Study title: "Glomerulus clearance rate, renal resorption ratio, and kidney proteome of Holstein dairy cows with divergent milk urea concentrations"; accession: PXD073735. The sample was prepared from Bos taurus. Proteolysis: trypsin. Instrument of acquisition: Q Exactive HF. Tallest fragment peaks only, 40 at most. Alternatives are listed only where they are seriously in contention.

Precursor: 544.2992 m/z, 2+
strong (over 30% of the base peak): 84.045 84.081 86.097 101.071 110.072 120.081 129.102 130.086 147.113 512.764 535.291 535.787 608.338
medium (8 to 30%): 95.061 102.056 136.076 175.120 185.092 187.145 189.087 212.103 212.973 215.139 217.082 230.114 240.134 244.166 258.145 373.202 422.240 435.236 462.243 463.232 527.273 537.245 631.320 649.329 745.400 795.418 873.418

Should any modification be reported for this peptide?
Modifications to report: none.

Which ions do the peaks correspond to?
147.113 → y1 +K
422.240 → y3 +FQ
608.338 → y5 +SV
745.400 → y6 +H
373.202 → y6^2
230.114 → b2 +QT
129.102 → y1-H2O
130.086 → y1-NH3
258.145 → y2-NH3
212.103 → b2-H2O
462.243 → b4-H2O
463.232 → b4-NH3
649.329 → b6-NH3
795.418 → b7-H2O
101.071 → a1
535.291 → p-H2O^2
535.787 → p-NH3^2
187.145 → internal TI-CO
215.139 → internal TI
84.045 → imm Q-NH3
84.081 → imm K-NH3
86.097 → imm L/I
110.072 → imm H
120.081 → imm F

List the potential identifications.
QTIHSVFQK
Match confidence: secure, 99%

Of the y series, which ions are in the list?
y1, y3, y5 and y6.

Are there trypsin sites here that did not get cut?
Count: 0.

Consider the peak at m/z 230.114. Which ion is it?
The signal at m/z 230.114 is annotated b2: the first 2 residues (QT), charge 1+.

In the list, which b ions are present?
b2.